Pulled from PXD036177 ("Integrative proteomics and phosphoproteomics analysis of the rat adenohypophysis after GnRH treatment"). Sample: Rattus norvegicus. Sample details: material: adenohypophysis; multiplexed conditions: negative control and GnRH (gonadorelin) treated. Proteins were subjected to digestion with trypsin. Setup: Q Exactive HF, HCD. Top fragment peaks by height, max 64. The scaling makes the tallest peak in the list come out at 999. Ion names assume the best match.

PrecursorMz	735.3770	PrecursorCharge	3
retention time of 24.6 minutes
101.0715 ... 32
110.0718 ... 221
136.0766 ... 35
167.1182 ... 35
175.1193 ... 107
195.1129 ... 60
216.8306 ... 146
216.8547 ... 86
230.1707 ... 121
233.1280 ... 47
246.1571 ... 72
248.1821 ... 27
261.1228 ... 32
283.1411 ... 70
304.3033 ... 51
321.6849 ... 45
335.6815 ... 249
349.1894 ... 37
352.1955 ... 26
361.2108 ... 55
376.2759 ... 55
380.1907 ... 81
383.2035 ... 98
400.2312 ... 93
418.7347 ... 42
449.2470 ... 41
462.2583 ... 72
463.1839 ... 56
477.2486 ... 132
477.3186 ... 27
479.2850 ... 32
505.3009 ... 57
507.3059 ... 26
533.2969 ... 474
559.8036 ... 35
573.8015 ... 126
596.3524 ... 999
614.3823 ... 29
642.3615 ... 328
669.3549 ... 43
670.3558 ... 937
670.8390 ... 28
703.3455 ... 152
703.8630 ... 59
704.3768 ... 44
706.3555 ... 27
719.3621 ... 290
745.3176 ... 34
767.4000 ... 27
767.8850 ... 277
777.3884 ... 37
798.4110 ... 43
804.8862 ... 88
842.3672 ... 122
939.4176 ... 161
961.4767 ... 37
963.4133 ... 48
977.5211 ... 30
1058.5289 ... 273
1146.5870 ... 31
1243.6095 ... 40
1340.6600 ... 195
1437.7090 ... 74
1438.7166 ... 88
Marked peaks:
ion	m/z
y1	175.1193
y3	400.2312
y5	596.3524
y7	798.4110
y8	961.4767
y9	1058.5289
y11	1243.6095
y12	1340.6600
y12 2+	670.8390
y13	1437.7090
y13 2+	719.3621
y14 2+	767.8850
b1	361.2108
b2	462.2583
b3	533.2969
b4	670.3558
b4 2+	335.6815
b9	1146.5870
b9 2+	573.8015
b11 2+	703.8630
b13 2+	804.8862
y3-NH3	383.2035
a3	505.3009
a4	642.3615
PP-CO internal	167.1182
PP internal	195.1129
PY-CO internal	233.1280
PY internal	261.1228
PGQ internal	283.1411
PPPG internal	349.1894
PPGQ internal	380.1907
PYSD internal	463.1839
PPPGQ internal	477.2486
Imm-Q	101.0715
Imm-H	110.0718
Imm-Y	136.0766
cleaved tag	230.1707
y13 isotope	1438.7166
Top hit: (tmt)-MTAHPPPGQPYSDPVPQR
Assignment confidence: almost certain, 99%
Mods: a TMT 6/10/11-plex tag on the N-terminus; Formula: C95[13C]4H151N26[15N]O28S; Monoisotopic mass: 2203.1047 Da; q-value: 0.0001; From protein: Melanoma inhibitory activity protein 2 (Mia2, A0A8I5ZSK4); Residues: 1208-1225; Organism: Rattus norvegicus; Residues the ladder does not order: G8-Q9, S12-D13, P14-V15, P16-Q17